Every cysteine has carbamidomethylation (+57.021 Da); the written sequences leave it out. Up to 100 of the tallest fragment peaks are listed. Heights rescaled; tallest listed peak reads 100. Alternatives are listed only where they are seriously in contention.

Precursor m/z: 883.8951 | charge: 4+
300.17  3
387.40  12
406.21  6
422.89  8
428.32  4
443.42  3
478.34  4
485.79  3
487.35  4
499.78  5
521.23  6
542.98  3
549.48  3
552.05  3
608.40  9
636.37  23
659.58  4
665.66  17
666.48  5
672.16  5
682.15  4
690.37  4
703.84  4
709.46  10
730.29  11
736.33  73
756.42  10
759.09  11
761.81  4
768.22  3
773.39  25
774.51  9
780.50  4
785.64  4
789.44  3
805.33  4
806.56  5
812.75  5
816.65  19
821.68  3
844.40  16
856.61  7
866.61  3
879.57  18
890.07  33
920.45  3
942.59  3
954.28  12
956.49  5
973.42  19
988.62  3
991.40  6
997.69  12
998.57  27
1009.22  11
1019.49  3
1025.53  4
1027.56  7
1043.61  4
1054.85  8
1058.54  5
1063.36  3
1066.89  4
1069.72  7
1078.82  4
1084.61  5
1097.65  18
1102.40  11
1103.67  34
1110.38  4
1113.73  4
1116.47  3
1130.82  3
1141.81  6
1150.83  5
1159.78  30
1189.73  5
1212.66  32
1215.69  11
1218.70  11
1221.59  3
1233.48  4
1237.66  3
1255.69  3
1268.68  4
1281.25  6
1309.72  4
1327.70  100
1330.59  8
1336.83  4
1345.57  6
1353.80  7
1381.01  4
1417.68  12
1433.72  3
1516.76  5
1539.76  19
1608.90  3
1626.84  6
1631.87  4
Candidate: WLNRADELVDDPDSKFDVSDLEEAHDDACR 0.99
Precursor mass error: +0.8 ppm; Precursor neutral mass: 3531.551 Da
Annotated peaks: y3 (406.21) | y4 (521.23) | y5 (636.37) | y6 (773.39) | y6^2+ (387.40) | y7 (844.40) | y7^2+ (422.89) | y8 (973.42) | y9 (1102.40) | y10 (1215.69) | y10^2+ (608.40) | y11 (1330.59) | y12 (1417.68) | y12^2+ (709.46) | y13 (1516.76) | y13^2+ (759.09) | y14 (1631.87) | y14^2+ (816.65) | y15^2+ (890.07) | y16^2+ (954.28) | y17^2+ (997.69) | y18^2+ (1054.85) | y19^2+ (1103.67) | y19^3+ (736.33) | y21^2+ (1218.70) | b2 (300.17) | b6 (756.42) | b8 (998.57) | b8^2+ (499.78) | b9 (1097.65) | b10 (1212.66) | b11 (1327.70) | b13 (1539.76) | b14 (1626.84) | b17^2+ (1009.22) | b18^2+ (1058.54) | b20^2+ (1159.78) | b11-H2O (1309.72) | y17^3+ or y11^2+ (665.66) | precursor-H2O^4+ (879.57) | y6 M+1 (774.51)

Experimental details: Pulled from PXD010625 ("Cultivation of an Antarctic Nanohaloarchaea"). Cell pellet bead-beaten in RIPA buffer; proteins separated on 3-8% Tris-acetate gel, silver-stained, sliced by size range, reduced, alkylated, trypsin-digested in gel; nanoLC-MS/MS on Orbitrap Fusion Lumos. Proteolytic enzyme: trypsin. The measurements were made on Orbitrap Fusion Lumos. Fragment m/z values are accurate only to about 0.5.